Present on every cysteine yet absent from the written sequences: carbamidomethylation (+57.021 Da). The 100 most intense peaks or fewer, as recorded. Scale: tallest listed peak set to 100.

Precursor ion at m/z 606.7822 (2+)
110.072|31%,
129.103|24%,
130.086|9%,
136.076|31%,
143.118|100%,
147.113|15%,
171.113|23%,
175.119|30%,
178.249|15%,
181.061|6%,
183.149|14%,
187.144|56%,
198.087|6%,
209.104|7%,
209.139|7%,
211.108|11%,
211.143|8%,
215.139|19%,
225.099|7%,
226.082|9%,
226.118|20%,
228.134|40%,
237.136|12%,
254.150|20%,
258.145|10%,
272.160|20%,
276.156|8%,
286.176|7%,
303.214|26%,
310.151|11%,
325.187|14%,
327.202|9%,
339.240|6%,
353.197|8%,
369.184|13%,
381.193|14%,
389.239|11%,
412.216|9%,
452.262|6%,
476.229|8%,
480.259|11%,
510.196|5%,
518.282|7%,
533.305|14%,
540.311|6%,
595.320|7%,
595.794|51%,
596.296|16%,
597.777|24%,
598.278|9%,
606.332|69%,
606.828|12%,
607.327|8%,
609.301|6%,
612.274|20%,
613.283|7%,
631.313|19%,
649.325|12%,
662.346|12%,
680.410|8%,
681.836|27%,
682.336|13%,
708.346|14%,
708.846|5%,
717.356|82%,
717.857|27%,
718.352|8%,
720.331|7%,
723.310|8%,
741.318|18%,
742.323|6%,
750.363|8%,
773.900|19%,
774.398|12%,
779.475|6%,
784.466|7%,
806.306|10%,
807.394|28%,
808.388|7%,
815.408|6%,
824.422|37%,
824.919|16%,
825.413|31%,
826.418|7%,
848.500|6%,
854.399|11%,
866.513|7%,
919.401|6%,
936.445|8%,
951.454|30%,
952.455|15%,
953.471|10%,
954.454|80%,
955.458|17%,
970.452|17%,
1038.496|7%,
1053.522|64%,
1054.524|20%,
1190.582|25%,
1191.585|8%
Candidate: QNYGTMELEK (prob. 0.99)
Formula: C51H81N13O19S; Precursor error: +0.5 ppm; Bond coverage: 8 of 9; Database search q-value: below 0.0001
Interpreted peaks: 129.103 = y1-H2O | 130.086 = y1-NH3 | 136.076 = immonium Y | 147.113 = y1 | 225.099 = b2-H2O | 226.082 = b2-NH3 | 258.145 = y2-H2O | 276.156 = y2 | 389.239 = y3 | 518.282 = y4 | 597.777 = precursor-H2O++ | 598.278 = precursor-H2O++ isotope | 631.313 = y5-H2O | 649.325 = y5 | 750.363 = y6 | 806.306 = b7-H2O | 807.394 = y7 | 919.401 = b8-H2O | 970.452 = y8
Probably co-isolated: GITIATAHVEYETEKR, charge 3, m/z 606.65; its peaks: 171.113 = b2 | 175.119 = y1 | 272.160 = b3 | 303.214 = y2 | 533.305 = y4 | 662.346 = y5 | 825.413 = y6 | 954.454 = y7 | 1053.522 = y8 | 1190.582 = y9

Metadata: Derived from Moorella thermoacetica ATCC 39073. Recorded for this sample: strain: ATCC 39073. The digest was prepared with trypsin. Spectra from Orbitrap Fusion Lumos, fragmentation method HCD.